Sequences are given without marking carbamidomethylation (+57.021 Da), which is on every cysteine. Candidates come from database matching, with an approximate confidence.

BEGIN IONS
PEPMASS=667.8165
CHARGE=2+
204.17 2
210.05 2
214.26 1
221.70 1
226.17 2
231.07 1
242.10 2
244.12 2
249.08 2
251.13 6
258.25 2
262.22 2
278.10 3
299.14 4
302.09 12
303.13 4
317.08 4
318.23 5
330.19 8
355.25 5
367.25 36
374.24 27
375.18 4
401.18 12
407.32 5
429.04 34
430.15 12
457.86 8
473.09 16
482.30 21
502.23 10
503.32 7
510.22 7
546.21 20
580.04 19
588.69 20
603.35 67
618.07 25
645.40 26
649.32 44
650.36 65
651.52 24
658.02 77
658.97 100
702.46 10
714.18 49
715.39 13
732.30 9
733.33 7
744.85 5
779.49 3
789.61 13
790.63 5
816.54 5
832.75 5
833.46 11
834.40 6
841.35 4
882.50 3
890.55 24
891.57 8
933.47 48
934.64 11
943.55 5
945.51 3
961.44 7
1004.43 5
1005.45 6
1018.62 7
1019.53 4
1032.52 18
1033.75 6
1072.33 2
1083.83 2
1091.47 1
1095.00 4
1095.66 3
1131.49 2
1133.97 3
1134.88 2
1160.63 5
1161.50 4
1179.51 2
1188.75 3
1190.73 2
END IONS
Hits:
1. (carb)-DSAQTSVTQAQR 80%
2. none of these 20%
Neutral mass: 1333.618 Da
Fragment ions:
| m/z | ion |
|---|---|
| 299.14 | b_3-H2O+ |
| 317.08 | b_3+ |
| 374.24 | y_3+ |
| 375.18 | y_3+ 13C |
| 502.23 | y_4+ |
| 546.21 | b_5+ |
| 580.04 | y_11-H2O++ |
| 588.69 | y_11++ |
| 603.35 | y_5+ |
| 658.97 | prec-H2O++ |
| 702.46 | y_6+ |
| 732.30 | b_7+ |
| 789.61 | y_7+ |
| 790.63 | y_7+ 13C |
| 833.46 | b_8+ |
| 834.40 | b_8+ 13C |
| 890.55 | y_8+ |
| 891.57 | y_8+ 13C |
| 943.55 | b_9-H2O+ |
| 961.44 | b_9+ |
| 1018.62 | y_9+ |
| 1019.53 | y_9+ 13C |
| 1032.52 | b_10+ |
| 1160.63 | b_11+ |
| 1161.50 | b_11+ 13C |

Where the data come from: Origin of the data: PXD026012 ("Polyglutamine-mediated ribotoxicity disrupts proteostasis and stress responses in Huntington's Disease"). Species in the dataset: Homo sapiens and Mus musculus. Conditions of this sample: method: CID, ion trap MS/MS peak list (MaxQuant). The proteins were cleaved with trypsin. The fragment scans are low resolution (about ±0.5 m/z).